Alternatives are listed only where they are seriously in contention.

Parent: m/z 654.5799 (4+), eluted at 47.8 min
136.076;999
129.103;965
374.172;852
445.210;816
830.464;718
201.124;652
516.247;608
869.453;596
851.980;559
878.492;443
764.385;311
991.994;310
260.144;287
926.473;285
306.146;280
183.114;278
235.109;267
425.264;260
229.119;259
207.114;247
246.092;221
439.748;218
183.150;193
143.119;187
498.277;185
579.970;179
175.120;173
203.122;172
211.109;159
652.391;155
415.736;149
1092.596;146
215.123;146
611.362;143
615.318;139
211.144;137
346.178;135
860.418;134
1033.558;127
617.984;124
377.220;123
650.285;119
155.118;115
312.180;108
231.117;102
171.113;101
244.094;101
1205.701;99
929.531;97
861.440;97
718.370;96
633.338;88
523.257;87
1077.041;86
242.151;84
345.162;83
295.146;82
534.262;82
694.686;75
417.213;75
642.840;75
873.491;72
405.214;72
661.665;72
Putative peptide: EVYAAVMNPINEYKDPENILHR
How sure: 0.99
Modified residues: none
Chemical formula: C116H179N31O36S
Backbone bonds with an ion: 13 of 21
From protein: Conserved oligomeric Golgi complex subunit 6 (COG6, Q9Y2V7)
Observed mass: 2614.290 Da
Residues whose order the peaks leave open: E1-V2, Y3-A4, P9-I10, N11-E12, Y13-D15, P16-E17, N18-I19
Ion assignments:
136.076;999 "imm Y"
129.103;965 "none"
374.172;852 "b3-H2O"
445.210;816 "b4-H2O"
830.464;718 "none"
201.124;652 "a2"
516.247;608 "b5-H2O"
869.453;596 "y14^2"
851.980;559 "none"
878.492;443 "y7"
764.385;311 "y12^2"
991.994;310 "y16^2"
260.144;287 "none"
926.473;285 "y15^2"
306.146;280 "YAA internal"
183.114;278 "none"
235.109;267 "YA internal"
425.264;260 "y3"
229.119;259 "b2"
207.114;247 "YA-CO internal"
246.092;221 "MN internal"
439.748;218 "y7^2"
183.150;193 "PI-CO internal"
143.119;187 "AV-CO internal"
498.277;185 "none"
579.970;179 "y14^3"
175.120;173 "y1"
203.122;172 "VM-CO internal"
211.109;159 "b2-H2O"
652.391;155 "y5"
415.736;149 "none"
1092.596;146 "none"
215.123;146 "none"
611.362;143 "none"
615.318;139 "b6-H2O"
211.144;137 "PI internal"
346.178;135 "none"
860.418;134 "none"
1033.558;127 "none"
617.984;124 "y15^3"
377.220;123 "none"
650.285;119 "none"
155.118;115 "none"
312.180;108 "y2"
231.117;102 "VM internal"
171.113;101 "AV internal"
244.094;101 "NE internal"
1205.701;99 "none"
929.531;97 "none"
861.440;97 "none"
718.370;96 "y18^3"
633.338;88 "none"
523.257;87 "none"
1077.041;86 "y18^2"
242.151;84 "AAV internal"
345.162;83 "VMN internal"
295.146;82 "none"
534.262;82 "b5"
694.686;75 "y17^3"
417.213;75 "none"
642.840;75 "y10^2"
873.491;72 "none"
405.214;72 "VYAA internal"
661.665;72 "y16^3"

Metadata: Sample source (organism): Homo sapiens. Dissociation method: HCD.